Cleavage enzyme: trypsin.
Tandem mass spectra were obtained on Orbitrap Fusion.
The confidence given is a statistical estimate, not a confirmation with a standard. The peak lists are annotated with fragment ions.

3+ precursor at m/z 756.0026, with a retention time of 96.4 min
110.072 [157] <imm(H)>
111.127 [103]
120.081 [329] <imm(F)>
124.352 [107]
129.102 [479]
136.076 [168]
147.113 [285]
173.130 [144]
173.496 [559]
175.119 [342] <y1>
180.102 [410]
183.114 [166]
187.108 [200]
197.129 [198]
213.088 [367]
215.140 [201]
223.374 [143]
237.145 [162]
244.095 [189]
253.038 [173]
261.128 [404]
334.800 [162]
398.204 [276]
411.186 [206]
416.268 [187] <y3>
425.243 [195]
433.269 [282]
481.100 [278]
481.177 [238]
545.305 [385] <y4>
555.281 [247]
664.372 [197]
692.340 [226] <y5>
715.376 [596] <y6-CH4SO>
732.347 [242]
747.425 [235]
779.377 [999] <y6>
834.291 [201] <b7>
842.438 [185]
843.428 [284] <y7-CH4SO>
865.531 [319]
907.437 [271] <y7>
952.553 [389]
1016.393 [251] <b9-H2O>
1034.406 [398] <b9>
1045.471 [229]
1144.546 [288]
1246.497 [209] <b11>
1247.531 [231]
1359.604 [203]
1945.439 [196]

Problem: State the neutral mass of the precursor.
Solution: Neutral mass: 2264.986 Da; formula: (m/z − 1.00728) × 3.

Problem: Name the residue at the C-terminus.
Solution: Arginine, i.e. R.

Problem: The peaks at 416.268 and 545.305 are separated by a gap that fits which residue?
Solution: The gap is 129.037, which matches glutamate (E), residue mass 129.043.

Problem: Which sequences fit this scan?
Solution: {"IFC(cm)C(cm)HGGLSPDLQSM(ox)EQIR": "99%"}

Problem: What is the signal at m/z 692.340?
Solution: The m/z 692.340 peak is y5, meaning the last 5 residues (MEQIR), charge 1+.